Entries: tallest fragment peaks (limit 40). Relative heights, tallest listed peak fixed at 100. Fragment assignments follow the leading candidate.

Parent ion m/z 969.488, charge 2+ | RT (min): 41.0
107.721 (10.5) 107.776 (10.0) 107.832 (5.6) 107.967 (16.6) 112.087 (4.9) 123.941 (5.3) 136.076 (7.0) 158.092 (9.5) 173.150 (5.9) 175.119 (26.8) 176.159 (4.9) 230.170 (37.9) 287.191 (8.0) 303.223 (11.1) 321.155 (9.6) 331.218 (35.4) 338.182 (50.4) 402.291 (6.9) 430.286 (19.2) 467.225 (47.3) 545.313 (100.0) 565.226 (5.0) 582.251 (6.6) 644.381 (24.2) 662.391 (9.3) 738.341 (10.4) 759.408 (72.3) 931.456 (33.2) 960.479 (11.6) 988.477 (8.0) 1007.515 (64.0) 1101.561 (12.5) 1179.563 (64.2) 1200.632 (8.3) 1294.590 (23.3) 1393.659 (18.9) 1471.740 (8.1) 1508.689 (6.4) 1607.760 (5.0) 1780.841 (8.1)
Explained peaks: 545.31: b3; 759.41: b5; 1179.56: y11; 1007.52: y9; 338.18: y2; 467.23: y3; 230.17: whole tag; 331.22: b1; 931.46: b7; 175.12: y1; 644.38: b4; 1294.59: y12; 430.29: b2; 1393.66: y13; 1101.56: b9; 960.48: precursor-H2O++; 303.22: a1; 738.34: y6; 321.16: y2-NH3; 158.09: y1-NH3; 1200.63: b10; 1471.74: b13; 988.48: b8; 136.08: imm. Y; 402.29: a2; 582.25: y4; 1508.69: y14; 565.23: y4-NH3; 1607.76: y15; 112.09: imm. R-NH3
Candidate sequences:
1. [+229.1629]-TVDVN[+0.9840]GDGLVGVDEYR (prob. 99%)
Molecular formula: C80[13C]4H133N20[15N]O31; Theoretical neutral mass: 1936.9581 Da; From protein: Sarcoplasmic calcium-binding protein variant a (SCPa, A0A0B5JEF0); Location: 112-127

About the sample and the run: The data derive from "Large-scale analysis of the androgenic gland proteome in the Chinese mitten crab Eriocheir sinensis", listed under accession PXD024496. The sample derives from Eriocheir sinensis. Proteome profiling of the androgenic gland of the Chinese mitten crab, part of a genome project that combined multiple omics to study sexual development. Androgenic gland samples from three crabs were analysed with no experimental groups. Sample details: material: androgenic gland. Enzyme: trypsin. How were the spectra acquired? On Q Exactive HF, using HCD.